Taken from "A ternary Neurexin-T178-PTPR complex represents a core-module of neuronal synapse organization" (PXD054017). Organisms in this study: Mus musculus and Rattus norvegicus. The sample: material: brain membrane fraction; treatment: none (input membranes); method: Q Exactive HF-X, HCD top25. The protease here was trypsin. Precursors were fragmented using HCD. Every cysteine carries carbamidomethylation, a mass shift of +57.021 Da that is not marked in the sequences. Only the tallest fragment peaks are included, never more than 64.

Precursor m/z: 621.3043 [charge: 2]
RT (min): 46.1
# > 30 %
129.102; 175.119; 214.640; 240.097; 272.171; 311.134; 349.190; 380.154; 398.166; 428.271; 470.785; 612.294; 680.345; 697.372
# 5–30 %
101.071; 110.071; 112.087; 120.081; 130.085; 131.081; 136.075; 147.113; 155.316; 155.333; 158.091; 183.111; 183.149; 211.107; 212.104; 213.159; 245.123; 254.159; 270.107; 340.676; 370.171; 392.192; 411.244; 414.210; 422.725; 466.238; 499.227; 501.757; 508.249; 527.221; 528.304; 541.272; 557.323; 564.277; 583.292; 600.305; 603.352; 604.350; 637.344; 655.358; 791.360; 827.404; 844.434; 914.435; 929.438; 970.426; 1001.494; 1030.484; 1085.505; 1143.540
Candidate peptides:
* (-17.03)-QQASFPGDRPR | secure, 99%
Elemental formula: C53H80N18O17
Mass error: -0.7 ppm
Order not fixed by the main ion series: Q1-Q2, P6-D8
Assigned peaks: 101.071 imm(Q); 112.087 imm(R-NH3); 120.081 imm(F); 158.091 y1-NH3; 175.119 y1; 212.104 a2; 240.097 b2; 245.123 internal FP; 254.159 y2-H2O; 270.107 internal PGD; 272.171 y2; 311.134 b3; 340.676 y6-NH3^2+; 349.190 y6^2+; 370.171 a4; 380.154 b4-H2O; 398.166 b4; 411.244 y3-NH3; 414.210 y7-NH3^2+; 422.725 y7^2+; 428.271 y3; 466.238 y8^2+; 501.757 y9^2+; 527.221 b5-H2O; 583.292 y5-NH3; 612.294 precursor-H2O^2+; 680.345 y6-NH3; 697.372 y6; 844.434 y7; 970.426 b9